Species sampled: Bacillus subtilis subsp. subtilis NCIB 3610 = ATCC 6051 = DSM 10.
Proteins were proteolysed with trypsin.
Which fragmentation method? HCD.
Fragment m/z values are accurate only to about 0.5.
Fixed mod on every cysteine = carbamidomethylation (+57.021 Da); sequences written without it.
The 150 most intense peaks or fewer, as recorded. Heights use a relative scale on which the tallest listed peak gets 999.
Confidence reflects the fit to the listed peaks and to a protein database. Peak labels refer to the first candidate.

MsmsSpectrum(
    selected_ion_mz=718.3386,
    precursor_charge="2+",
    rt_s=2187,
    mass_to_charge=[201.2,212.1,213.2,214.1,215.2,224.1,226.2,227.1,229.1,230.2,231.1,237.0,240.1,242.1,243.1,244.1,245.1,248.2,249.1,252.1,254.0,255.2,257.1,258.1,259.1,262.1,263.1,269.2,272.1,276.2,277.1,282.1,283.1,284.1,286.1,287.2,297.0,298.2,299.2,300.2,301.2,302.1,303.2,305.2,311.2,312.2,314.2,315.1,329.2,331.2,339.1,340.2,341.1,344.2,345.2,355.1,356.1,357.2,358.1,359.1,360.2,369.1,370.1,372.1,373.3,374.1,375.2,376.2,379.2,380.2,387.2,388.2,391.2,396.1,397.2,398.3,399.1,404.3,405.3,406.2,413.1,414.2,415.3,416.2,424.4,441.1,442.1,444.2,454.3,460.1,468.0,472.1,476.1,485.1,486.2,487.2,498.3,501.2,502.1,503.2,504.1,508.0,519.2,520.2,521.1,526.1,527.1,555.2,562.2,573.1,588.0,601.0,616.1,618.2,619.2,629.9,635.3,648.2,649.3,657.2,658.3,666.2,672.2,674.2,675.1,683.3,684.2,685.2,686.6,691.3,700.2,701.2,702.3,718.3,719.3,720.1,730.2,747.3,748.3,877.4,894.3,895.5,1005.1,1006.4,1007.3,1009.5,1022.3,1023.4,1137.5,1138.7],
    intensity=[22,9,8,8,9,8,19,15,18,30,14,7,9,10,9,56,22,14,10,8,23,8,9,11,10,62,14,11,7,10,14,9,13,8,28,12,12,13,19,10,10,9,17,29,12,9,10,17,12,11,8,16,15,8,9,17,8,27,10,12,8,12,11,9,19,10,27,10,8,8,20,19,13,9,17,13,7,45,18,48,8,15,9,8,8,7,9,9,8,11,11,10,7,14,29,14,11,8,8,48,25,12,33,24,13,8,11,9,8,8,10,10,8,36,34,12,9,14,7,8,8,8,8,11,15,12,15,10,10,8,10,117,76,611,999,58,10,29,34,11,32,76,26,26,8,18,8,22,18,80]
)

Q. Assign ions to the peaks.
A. y2 at 262.1, y2-H2O at 244.1, y4 at 503.2, y5 at 618.2, y7 at 894.3, y4-NH3 at 486.2, y6 at 747.3, y3 at 375.2, b3 at 299.2, y9 at 1137.5, b4-NH3 at 397.2, b4 at 414.2, y4-H2O at 485.1, y6-NH3 at 730.2, y3 isotope at 376.2, b3-NH3 at 282.1, b4-H2O at 396.1, b6-NH3 at 672.2, y8 at 1022.3

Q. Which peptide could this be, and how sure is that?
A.
* GQLDQFEDQIDK - 0.99

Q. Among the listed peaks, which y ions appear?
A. y2, y3, y4, y5, y6, y7, y8 and y9.

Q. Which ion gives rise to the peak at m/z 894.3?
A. At m/z 894.3: y7, corresponding to the last 7 residues (FEDQIDK), charge 1+.